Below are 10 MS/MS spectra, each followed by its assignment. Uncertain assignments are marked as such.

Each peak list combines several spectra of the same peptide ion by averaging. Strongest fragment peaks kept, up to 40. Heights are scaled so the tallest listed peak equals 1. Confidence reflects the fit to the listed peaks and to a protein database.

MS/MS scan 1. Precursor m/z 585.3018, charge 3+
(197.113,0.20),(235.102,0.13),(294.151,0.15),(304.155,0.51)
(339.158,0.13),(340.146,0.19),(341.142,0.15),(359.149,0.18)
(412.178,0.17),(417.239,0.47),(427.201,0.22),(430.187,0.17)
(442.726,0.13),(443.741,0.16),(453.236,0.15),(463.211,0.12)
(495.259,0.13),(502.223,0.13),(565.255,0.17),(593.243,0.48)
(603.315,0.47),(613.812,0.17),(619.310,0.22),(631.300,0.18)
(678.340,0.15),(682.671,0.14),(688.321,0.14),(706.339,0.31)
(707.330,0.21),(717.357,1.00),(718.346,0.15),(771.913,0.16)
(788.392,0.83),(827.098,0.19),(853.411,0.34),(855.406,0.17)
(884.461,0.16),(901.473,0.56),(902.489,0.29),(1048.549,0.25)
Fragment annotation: internal-AY (235.102), y2+ (304.155), b4-H2O+ (341.142), b4+ (359.149), b5-H2O+ (412.178), y3+ (417.239), b5+ (430.187), y7-NH3++ (442.726), internal-DAYL (463.211), internal-AYLF (495.259), a6+ (565.255), b6+ (593.243), y4+ (603.315), a7+ (678.340), b7-H2O+ (688.321), b7+ (706.339), y5+ (717.357), y6+ (788.392), b8+ (853.411), y7-NH3+ (884.461), y7+ (901.473), y7+ 13C (902.489), y8+ (1048.549)
Top candidate: TAADAYLFLANWLER
Reliability: firm, 99%
Competing matches: none

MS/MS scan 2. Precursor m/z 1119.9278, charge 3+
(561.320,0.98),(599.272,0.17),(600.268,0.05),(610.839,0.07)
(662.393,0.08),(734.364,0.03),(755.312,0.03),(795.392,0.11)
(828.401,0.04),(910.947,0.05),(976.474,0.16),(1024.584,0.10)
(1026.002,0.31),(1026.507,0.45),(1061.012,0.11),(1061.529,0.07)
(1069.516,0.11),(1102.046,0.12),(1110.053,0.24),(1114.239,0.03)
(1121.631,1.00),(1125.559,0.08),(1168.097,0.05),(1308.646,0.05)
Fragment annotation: y11++ (561.320), b7+ (599.272), b7+ 13C (600.268), y6+ (662.393), b9+ (795.392), y10+ (1024.584), precursor-NH3+++ (1114.239), y11+ (1121.631), b14+ (1308.646)
Top candidate: SAASNPAPVDLTPSTSLEVNVSVPPPPAPPPVPR
Reliability: tentative, 60%
Competing matches: none

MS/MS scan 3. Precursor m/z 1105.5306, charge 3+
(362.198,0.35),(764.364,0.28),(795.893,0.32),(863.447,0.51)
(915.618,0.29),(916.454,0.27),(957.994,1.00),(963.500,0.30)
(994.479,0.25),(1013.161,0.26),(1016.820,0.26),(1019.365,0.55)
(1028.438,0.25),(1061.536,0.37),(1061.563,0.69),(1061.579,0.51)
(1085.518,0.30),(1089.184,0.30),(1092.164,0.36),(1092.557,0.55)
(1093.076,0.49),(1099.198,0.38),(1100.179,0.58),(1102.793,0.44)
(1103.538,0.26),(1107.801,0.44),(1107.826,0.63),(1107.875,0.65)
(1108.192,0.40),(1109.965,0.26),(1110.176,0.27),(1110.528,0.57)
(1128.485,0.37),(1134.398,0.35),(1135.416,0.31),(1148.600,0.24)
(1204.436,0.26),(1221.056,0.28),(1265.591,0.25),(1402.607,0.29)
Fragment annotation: b3+ (362.198), b7+ (764.364), b8+ (863.447), b18++ (957.994), y9+ (1019.365), b10+ (1061.579), b22++ (1148.600), y11+ (1204.436)
Top candidate: TFLTSDVVVVDIKEPEAAPVANPM(+15.99)DNSGYGY
Reliability: tentative, 60%
Competing matches: none

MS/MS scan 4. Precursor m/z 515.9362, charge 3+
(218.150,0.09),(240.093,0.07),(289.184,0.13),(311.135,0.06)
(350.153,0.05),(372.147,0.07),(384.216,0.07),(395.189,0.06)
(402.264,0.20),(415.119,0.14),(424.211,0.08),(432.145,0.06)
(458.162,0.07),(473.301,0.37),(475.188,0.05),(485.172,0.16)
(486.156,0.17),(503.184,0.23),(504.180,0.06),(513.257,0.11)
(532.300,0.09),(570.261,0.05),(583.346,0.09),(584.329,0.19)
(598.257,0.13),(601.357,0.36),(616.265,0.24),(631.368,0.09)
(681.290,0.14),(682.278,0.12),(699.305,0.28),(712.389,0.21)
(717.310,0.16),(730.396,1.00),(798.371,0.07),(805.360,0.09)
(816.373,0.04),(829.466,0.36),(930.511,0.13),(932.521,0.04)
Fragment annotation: y2+ (218.150), y3+ (289.184), internal-QALA (384.216), y4+ (402.264), b4-NH3+ (415.119), b4+ (432.145), y5+ (473.301), a5+ (475.188), b5-H2O+ (485.172), b5-NH3+ (486.156), b5+ (503.184), b5+ 13C (504.180), y6-NH3+ (584.329), b6-H2O+ (598.257), y6+ (601.357), b6+ (616.265), b7-H2O+ (699.305), y7-H2O+ (712.389), b7+ (717.310), y7+ (730.396), b8-H2O+ (798.371), b8+ (816.373), y8+ (829.466), y9+ (930.511)
Top candidate: QMN(+0.98)GALTVEQALAAK
Reliability: good, 95%
Competing matches: Q(+0.98)MNGALTVEQALAAK - speculative, 5%
The fragments leave the site open.

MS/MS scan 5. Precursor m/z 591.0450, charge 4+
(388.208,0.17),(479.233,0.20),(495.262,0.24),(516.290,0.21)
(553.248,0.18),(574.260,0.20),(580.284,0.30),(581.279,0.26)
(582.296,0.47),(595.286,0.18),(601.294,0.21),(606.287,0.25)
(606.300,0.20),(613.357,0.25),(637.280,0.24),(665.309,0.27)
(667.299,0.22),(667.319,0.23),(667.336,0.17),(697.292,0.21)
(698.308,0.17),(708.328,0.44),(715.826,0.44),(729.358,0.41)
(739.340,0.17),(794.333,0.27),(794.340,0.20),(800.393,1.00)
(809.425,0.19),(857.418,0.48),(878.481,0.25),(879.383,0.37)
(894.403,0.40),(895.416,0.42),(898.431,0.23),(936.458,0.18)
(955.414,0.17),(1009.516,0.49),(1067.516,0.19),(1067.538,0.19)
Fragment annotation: y4+ (495.262), b5-NH3+ (553.248), y5+ (582.296), b12-H2O++ (601.294), b6-H2O+ (667.299), b13++ (667.336), b14-H2O++ (715.826), y6+ (729.358), y7+ (800.393)
Top candidate: QQAEIDAHIGGVNDIAFSHPNK
Reliability: tentative, 60%
Competing matches: none

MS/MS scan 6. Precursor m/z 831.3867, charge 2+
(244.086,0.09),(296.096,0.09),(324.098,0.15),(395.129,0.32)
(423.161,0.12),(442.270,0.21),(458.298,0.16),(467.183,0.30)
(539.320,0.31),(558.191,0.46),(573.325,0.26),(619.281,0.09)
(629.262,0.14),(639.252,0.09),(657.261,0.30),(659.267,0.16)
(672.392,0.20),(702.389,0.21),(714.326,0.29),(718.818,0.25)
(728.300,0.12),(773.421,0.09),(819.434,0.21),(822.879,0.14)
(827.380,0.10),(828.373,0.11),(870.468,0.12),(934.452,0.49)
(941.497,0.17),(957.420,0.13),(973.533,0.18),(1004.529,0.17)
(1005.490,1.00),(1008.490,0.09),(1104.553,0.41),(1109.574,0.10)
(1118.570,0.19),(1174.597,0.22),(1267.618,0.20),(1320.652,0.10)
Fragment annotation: internal-C(+57.02)Y (324.098), b3+ (395.129), internal-C(+57.02)YV (423.161), y4+ (458.298), b4+ (558.191), y5+ (573.325), a5+ (629.262), b5-H2O+ (639.252), b5+ (657.261), y6+ (672.392), y12++ (714.326), b6+ (728.300), y7+ (819.434), y8+ (934.452), y9-CH4SO+ (941.497), y9+ (1005.490), y10+ (1104.553), y11+ (1267.618)
Top candidate: SFC(+57.02)YVADM(+15.99)VDGLIR
Reliability: firm, 99%
Competing matches: none

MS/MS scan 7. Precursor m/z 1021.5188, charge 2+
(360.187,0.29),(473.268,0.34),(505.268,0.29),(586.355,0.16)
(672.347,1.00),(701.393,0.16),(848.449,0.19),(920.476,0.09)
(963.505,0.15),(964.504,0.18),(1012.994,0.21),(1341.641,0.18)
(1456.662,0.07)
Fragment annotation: b3+ (360.187), b4+ (473.268), internal-YLID (505.268), b5+ (586.355), y6+ (672.347), b7+ (848.449), y8+ (963.505), precursor-NH3++ (1012.994), y11+ (1341.641), y12+ (1456.662)
Top candidate: PVYLIDFAC(+57.02)YKPADELK
Reliability: good, 90%
Competing matches: none

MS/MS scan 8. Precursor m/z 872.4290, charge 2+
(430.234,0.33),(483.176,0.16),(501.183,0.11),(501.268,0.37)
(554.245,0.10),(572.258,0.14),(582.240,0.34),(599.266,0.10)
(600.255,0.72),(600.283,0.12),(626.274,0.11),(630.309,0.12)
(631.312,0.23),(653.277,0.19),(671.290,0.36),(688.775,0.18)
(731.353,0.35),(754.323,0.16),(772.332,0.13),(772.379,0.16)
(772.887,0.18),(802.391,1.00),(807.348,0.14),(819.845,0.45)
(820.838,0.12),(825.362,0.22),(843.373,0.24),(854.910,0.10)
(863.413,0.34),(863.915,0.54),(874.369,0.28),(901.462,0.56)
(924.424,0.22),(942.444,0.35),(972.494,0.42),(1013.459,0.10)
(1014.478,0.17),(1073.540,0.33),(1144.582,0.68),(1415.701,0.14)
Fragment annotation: y4+ (430.234), b5-H2O+ (483.176), b5+ (501.183), y5+ (501.268), a6+ (572.258), b6-H2O+ (582.240), b6+ (600.255), y6+ (630.309), b7-H2O+ (653.277), b7+ (671.290), y7+ (731.353), b8-H2O+ (754.323), b8+ (772.332), y16++ (772.379), y16++ 13C (772.887), y8+ (802.391), b9-H2O+ (825.362), b9+ (843.373), precursor-H2O++ (863.413), precursor-NH3++ (863.915), y9+ (901.462), b10-H2O+ (924.424), b10+ (942.444), y10+ (972.494), b11+ (1013.459), y11+ (1073.540), y12+ (1144.582), y15+ (1415.701)
Top candidate: Q(+0.98)AQDGVATAVATEAPASR
Reliability: good, 90%
Competing matches: QAQ(+0.98)DGVATAVATEAPASR - speculative, 5%
The fragments leave the site open.

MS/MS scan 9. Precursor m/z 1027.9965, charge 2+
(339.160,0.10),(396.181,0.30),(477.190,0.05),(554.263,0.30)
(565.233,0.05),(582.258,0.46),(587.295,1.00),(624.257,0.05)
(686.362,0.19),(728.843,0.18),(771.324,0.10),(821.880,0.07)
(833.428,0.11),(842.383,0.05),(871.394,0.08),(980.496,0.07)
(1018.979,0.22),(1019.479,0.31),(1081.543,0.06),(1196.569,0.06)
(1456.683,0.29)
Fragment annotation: b3-NH3+ (339.160), b4-NH3+ (396.181), internal-PYDT (477.190), b5-NH3+ (582.258), y5+ (587.295), internal-PYDTF (624.257), y6+ (686.362), y12++ (728.843), internal-PYDTFF (771.324), y13++ (821.880), y7+ (833.428), y8+ (980.496), precursor-H2O++ (1018.979), precursor-H2O++ 13C (1019.479), y9+ (1081.543), y10+ (1196.569), y12+ (1456.683)
Top candidate: QNLGWPYDTFFVPEDVK
Reliability: firm, 99%
Competing matches: none

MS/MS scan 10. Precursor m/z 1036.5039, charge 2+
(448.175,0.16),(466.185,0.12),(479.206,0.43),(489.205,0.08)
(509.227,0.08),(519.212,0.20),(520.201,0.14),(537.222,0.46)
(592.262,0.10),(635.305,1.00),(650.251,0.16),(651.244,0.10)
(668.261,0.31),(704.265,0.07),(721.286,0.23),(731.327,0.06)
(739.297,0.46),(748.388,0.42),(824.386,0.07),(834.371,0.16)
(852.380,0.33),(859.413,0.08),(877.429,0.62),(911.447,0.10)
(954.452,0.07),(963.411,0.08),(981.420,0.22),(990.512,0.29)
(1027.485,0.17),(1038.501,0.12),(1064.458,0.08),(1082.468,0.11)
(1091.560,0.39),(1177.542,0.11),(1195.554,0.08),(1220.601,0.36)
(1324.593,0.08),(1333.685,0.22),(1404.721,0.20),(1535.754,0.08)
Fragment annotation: b4-H2O+ (448.175), b4+ (466.185), y4+ (479.206), a5+ (509.227), b5-H2O+ (519.212), b5-NH3+ (520.201), b5+ (537.222), y5+ (635.305), b6-H2O+ (650.251), b6-H2O+ 13C (651.244), b6+ (668.261), b7-H2O+ (721.286), b7+ (739.297), y6+ (748.388), a8+ (824.386), b8-H2O+ (834.371), b8+ (852.380), y7-H2O+ (859.413), y7+ (877.429), y16++ (911.447), b9-H2O+ (963.411), b9+ (981.420), y8+ (990.512), precursor-H2O++ (1027.485), b10-H2O+ (1064.458), b10+ (1082.468), y9+ (1091.560), b11-H2O+ (1177.542), b11+ (1195.554), y10+ (1220.601), b12+ (1324.593), y11+ (1333.685), y12+ (1404.721), y13+ (1535.754)
Top candidate: SYSQAMALETLEIRPDTF
Reliability: firm, 99%
Competing matches: none

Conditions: Derived from Zea mays. Fragmentation mode: CID.